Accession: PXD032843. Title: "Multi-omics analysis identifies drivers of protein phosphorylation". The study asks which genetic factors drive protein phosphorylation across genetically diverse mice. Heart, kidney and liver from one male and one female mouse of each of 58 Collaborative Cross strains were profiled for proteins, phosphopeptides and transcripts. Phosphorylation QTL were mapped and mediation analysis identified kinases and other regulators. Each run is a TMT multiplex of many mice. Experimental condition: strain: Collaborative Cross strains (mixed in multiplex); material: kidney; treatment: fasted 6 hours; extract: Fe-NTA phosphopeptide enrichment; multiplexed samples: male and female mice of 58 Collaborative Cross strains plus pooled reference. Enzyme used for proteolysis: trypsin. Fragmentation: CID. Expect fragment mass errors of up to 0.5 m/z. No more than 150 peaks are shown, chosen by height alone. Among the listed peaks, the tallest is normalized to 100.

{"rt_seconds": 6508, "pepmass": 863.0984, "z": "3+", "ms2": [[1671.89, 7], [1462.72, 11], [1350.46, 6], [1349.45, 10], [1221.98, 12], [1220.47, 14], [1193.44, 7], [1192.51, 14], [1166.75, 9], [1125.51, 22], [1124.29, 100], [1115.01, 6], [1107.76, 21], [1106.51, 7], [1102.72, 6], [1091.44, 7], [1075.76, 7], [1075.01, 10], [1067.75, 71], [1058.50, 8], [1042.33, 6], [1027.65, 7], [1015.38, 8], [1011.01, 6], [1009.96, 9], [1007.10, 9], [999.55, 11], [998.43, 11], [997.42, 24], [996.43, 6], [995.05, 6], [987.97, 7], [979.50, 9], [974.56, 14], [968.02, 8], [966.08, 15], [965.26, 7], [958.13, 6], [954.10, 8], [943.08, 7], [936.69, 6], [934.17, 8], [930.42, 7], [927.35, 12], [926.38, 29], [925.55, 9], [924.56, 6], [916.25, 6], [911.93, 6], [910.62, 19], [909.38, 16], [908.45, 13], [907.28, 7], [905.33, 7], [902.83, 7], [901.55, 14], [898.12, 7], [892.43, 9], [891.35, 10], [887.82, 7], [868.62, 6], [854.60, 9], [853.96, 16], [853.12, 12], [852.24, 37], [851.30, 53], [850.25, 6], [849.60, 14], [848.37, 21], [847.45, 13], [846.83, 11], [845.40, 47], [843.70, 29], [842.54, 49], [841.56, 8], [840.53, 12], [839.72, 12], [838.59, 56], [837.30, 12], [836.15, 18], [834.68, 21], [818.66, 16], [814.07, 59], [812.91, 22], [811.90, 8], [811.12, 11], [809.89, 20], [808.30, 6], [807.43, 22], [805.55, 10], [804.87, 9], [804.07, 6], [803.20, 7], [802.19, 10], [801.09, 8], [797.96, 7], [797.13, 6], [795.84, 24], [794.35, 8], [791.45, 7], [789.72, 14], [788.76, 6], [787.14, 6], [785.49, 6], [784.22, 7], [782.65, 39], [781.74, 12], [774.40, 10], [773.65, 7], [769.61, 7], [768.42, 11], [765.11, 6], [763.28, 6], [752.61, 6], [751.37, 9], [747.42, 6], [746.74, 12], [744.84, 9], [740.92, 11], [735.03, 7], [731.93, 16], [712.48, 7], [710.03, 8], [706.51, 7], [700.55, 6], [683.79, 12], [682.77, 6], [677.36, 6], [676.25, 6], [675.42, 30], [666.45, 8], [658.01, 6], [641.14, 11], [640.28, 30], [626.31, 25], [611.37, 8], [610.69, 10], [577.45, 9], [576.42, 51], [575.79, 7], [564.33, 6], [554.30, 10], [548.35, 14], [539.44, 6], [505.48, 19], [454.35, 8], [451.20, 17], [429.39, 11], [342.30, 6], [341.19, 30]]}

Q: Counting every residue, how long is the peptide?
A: Its length is 21 residues.

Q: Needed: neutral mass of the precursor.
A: 2586.273 Da, i.e. (m/z − 1.00728) × 3.

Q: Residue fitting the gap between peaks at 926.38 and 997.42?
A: It works out to 71.04, which fits alanine (A) (residue mass 71.04).

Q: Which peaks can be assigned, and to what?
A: 341.19 = y3; 454.35 = y4; 548.35 = a3; 576.42 = b3; 577.45 = b3 iso1; 626.31 = b10-H3PO4++; 640.28 = y5; 641.14 = y5 iso1; 666.45 = b10-H2O++; 675.42 = b10++; 731.93 = b11++ or y13-H2O++; 740.92 = y13++; 768.42 = y6; 782.65 = b13-H3PO4++; 795.84 = b12++; 838.59 = y15++; 901.55 = b15-H2O++; 908.45 = y8-H2O; 909.38 = y8-NH3; 910.62 = b15++; 925.55 = b16-H3PO4++; 926.38 = y8; 927.35 = y8 iso1; 974.56 = b16++; 997.42 = y9; 998.43 = y9 iso1; 1058.50 = b17-H2O++; 1067.75 = b17++; 1075.01 = b18-H3PO4++; 1124.29 = b18++; 1192.51 = b19++ or a9; 1462.72 = b11

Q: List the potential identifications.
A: (tmtpro)-EAAPAS(ph)PVLELQAGTQWLHAN - 99%

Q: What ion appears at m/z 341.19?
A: m/z: 341.19 | Ion: y3 | Description: the last 3 residues (HAN), charge 1+

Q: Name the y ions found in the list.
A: y3, y4, y5, y6, y8, y9, y13 and y15.